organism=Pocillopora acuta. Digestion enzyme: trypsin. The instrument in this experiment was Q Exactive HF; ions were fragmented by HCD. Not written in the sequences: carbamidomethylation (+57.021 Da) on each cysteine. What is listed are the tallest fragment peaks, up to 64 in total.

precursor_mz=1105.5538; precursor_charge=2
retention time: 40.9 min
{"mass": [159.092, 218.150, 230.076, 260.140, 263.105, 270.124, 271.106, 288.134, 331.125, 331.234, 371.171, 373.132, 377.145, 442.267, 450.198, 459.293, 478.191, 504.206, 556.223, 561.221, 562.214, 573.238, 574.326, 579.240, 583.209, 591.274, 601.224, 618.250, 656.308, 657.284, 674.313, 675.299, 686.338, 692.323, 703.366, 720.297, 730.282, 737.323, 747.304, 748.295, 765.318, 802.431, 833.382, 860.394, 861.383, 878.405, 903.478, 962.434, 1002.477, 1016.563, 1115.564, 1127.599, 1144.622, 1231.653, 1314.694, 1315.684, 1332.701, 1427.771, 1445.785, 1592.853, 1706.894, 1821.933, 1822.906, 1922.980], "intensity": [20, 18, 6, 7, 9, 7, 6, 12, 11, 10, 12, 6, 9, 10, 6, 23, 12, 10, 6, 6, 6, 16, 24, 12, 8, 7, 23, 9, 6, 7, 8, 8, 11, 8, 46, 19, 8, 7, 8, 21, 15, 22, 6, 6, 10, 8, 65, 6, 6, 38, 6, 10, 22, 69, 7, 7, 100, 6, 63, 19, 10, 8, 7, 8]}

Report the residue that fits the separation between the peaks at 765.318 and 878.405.
Gap 113.087: leucine or isoleucine (L/I), residue mass 113.084.

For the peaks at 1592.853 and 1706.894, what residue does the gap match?
Gap 114.041: asparagine (N), residue mass 114.043.

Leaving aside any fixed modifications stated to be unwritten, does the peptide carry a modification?
No, there is none to report.

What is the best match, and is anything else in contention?
WTTDNFLTSQITVEDQIAK
Match confidence: 99%

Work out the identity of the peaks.
Imm-W (159.092), y2 (218.150), internal DN (230.076), a2 (260.140), b2-H2O (270.124), b2 (288.134), internal TDN (331.125), y3 (331.234), b3-H2O (371.171), internal EDQ (373.132), internal DNF (377.145), y4-NH3 (442.267), y4 (459.293), internal TDNF (478.191), b4 (504.206), b5-NH3 (601.224), b5 (618.250), y6-NH3 (686.338), y6 (703.366), a6 (737.323), b6-H2O (747.304), b6-NH3 (748.295), b6 (765.318), y7 (802.431), b7-H2O (860.394), b7-NH3 (861.383), b7 (878.405), y8 (903.478), b8-NH3 (962.434), y9 (1016.563), y10-NH3 (1127.599), y10 (1144.622), y11 (1231.653), y12-H2O (1314.694), y12-NH3 (1315.684), y12 (1332.701), y13-H2O (1427.771), y13 (1445.785), y14 (1592.853), y15 (1706.894), y16 (1821.933), y17 (1922.980)

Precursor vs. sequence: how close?
The theoretical m/z is 1105.5524, which gives an error of +1.3 ppm.

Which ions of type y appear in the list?
y2, y3, y4, y6, y7, y8, y9, y10, y11, y12, y13, y14, y15, y16 and y17.

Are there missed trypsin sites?
No missed sites.

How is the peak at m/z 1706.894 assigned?
m/z 1706.894 represents y15, namely the last 15 residues (NFLTSQITVEDQIAK), charge 1+.